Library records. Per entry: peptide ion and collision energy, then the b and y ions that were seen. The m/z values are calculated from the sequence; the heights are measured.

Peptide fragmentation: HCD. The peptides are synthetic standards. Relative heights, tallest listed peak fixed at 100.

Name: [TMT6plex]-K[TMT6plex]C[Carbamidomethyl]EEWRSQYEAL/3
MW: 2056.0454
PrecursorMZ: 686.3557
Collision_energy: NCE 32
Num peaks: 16
132.102 100 y(1)
203.139 83 y(2)
294.218 28 b(1)++
374.233 18 b(2)++
438.754 53 b(3)++
503.276 73 b(4)++
587.428 8 b(1)
596.315 20 b(5)++
674.366 20 b(6)++
717.882 28 b(7)++
781.911 25 b(8)++
863.443 23 b(9)++
927.964 85 b(10)++
963.483 28 b(11)++
1052.516 25 y(8)
1181.559 15 y(9)

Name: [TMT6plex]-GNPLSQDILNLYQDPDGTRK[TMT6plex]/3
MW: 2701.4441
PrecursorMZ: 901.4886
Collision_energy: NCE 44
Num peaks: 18
266.692 3 y(2)++
287.192 27 b(1)
345.727 50 y(4)++
376.276 58 y(1)
401.235 100 b(2)
403.240 3 y(5)++
451.766 37 y(6)++
498.287 22 b(3)
611.371 50 b(4)
690.446 40 y(4)
698.403 19 b(5)
826.462 5 b(6)
902.526 44 y(6)
941.489 87 b(7)
1054.573 12 b(8)
1167.657 4 b(9)
1281.700 5 b(10)
1308.675 3 y(9)

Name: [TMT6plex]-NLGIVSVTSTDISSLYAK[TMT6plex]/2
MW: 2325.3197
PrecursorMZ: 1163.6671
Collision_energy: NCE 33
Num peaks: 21
344.213 48 b(1)
376.276 72 y(1)
447.313 45 y(2)
457.297 51 b(2)
514.319 51 b(3)
610.376 56 y(3)
627.403 100 b(4)
723.460 20 y(4)
726.471 99 b(5)
810.492 26 y(5)
813.503 66 b(6)
897.524 29 y(6)
912.572 27 b(7)
1010.608 45 y(7)
1013.619 32 b(8)
1125.635 19 y(8)
1313.715 20 y(10)
1316.726 43 b(11)
1414.763 61 y(11)
1600.863 38 y(13)
1699.932 25 y(14)

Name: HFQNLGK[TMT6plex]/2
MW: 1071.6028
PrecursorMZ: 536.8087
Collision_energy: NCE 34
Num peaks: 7
285.135 100 b(2)
376.276 18 y(1)
433.297 69 y(2)
640.320 16 b(5)
660.424 64 y(4)
788.483 88 y(5)
935.551 52 y(6)

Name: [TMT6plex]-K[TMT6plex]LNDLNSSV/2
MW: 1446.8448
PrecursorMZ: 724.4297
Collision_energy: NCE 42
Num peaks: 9
118.086 2 y(1)
205.118 6 y(2)
465.295 100 b(4)++
521.837 10 b(5)++
578.858 17 b(6)++
587.428 5 b(1)
622.374 2 b(7)++
814.555 1 b(3)
929.582 6 b(4)